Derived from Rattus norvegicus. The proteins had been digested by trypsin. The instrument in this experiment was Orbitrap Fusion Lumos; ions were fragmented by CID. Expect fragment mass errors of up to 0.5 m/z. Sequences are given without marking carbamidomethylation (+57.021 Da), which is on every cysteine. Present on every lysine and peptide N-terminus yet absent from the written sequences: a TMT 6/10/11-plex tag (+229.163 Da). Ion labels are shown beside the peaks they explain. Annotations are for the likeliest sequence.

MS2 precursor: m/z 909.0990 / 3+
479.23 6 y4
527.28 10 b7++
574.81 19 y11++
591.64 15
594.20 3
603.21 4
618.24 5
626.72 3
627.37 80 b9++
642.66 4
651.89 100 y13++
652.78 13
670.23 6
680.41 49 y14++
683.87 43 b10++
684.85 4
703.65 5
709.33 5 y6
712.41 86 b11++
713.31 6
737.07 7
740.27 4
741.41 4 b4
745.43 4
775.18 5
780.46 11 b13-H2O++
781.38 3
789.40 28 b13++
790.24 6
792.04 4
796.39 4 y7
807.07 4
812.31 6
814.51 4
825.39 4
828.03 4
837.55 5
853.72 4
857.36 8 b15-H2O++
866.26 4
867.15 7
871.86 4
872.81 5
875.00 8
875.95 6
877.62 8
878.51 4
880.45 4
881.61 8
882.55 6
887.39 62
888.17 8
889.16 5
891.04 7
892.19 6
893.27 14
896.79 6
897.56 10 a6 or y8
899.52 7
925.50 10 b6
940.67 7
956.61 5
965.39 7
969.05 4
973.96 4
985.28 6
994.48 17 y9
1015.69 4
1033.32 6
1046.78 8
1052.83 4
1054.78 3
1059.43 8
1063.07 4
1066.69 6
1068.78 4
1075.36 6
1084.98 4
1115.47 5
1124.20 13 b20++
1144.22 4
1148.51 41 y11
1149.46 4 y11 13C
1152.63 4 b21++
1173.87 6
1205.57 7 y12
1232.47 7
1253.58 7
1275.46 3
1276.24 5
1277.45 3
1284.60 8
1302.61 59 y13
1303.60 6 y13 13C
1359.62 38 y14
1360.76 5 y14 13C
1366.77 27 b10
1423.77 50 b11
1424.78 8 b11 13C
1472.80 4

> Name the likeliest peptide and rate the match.
THCLALQEALGPGPGPTSDDGCSR
ID confidence: 99%

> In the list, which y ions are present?
y4, y6, y7, y9, y11, y12, y13 and y14.

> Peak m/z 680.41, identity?
The peak at m/z 680.41 is y14++: the last 14 residues (GPGPGPTSDDGCSR), charge 2+.

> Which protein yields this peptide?
PNKD metallo-beta-lactamase domain containing (Pnkd, D3ZXB0), residues 384 to 407.